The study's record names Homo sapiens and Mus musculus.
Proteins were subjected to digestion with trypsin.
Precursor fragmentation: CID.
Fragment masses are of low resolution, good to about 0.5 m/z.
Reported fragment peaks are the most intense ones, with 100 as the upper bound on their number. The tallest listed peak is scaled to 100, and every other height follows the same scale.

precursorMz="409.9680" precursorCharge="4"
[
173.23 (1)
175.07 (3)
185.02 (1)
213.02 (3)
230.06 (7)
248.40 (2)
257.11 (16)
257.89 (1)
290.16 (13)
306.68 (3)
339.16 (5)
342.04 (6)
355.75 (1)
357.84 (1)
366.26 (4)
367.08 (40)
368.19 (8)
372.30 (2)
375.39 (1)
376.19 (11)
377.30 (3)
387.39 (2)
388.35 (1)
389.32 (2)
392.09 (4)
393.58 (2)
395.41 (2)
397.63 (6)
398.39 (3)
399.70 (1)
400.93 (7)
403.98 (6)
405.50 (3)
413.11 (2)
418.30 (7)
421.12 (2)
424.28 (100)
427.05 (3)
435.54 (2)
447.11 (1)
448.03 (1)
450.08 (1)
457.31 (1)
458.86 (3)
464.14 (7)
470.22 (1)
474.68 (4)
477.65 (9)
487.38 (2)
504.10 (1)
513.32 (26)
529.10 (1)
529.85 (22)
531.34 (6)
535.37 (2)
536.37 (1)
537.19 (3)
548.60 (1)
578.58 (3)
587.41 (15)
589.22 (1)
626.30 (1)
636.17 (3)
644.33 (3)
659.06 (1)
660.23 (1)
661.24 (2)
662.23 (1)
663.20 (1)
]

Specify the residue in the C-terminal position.
The residue is lysine (K).

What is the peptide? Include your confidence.
1. (tmt)-HPDMDEAVHK(tmt) | 0.99

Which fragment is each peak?
257.11: y2^2
290.16: b3^2
339.16: a1
367.08: b1
368.19: b1 13C
376.19: y1
377.30: y1 13C
413.11: b5^2
424.28: y9^3
477.65: b6^2
513.32: y2 or b7^2
529.85: y7^2
587.41: y8^2

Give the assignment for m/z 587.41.
m/z 587.41, ion y8^2, the last 8 residues (DMDEAVHK), charge 2+.

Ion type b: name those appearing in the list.
b1, b3, b5 and b6.

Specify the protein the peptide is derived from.
SH3 and multiple ankyrin repeat domains protein 1 (SHANK1, Q9Y566, Homo sapiens), residues 759 to 768; it is shared, with other genes numbering 1.

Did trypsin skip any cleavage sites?
None were missed.